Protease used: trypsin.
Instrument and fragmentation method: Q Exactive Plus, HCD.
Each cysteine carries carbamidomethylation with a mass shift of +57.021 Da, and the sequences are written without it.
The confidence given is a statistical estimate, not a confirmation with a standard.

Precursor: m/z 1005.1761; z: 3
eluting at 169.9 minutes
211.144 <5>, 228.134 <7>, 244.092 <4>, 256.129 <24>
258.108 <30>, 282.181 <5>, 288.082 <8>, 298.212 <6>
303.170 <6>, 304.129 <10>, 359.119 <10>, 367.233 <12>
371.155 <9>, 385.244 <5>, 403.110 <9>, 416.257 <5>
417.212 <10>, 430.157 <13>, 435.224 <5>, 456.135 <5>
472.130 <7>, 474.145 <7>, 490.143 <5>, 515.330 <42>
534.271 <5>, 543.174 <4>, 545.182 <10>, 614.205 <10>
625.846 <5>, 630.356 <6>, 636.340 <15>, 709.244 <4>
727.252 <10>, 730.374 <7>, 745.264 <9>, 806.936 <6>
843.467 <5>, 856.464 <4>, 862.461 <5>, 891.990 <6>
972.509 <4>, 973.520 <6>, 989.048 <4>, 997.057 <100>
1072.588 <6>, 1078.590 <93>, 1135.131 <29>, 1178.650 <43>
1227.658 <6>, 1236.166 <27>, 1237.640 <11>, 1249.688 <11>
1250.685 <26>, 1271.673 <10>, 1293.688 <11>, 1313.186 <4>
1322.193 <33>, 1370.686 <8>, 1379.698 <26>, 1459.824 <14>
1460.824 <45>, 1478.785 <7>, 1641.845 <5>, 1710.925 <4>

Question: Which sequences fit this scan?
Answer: [+42.0106]-AAADGDDSLYPIAVLIDELRNEDVQLR
Match probability: 0.99

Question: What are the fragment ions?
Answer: 211.144 = int. PI, 228.134 = a3+, 244.092 = int. NE, 256.129 = b3+, 258.108 = int. AAD, 282.181 = int. PIA, 288.082 = int. DGD, 359.119 = int. NED, 371.155 = b4+, 403.110 = int. DGDD, 416.257 = y3+, 515.330 = y4+, 630.356 = y5+, 636.340 = y10++, 727.252 = b8-H2O+, 745.264 = b8+, 806.936 = y13++, 856.464 = y14++, 891.990 = y15++, 997.057 = y17++, 1078.590 = y18++, 1135.131 = y19++, 1178.650 = y20++, 1227.658 = y21-NH3++, 1236.166 = y21++, 1271.673 = y10+, 1313.186 = y23-H2O++, 1322.193 = y23++, 1370.686 = y24-H2O++, 1379.698 = y24++

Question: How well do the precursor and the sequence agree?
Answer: The expected m/z is 1005.1753, making the error +0.8 ppm.

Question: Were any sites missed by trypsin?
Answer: The missed-cleavage count is 1, with no cut after R20.

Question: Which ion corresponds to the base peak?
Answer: m/z 997.057, ion y17++, the last 17 residues (PIAVLIDELRNEDVQLR), charge 2+.

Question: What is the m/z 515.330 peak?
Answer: The ion observed at m/z 515.330 is y4+. It represents the last 4 residues (VQLR), charge 1+.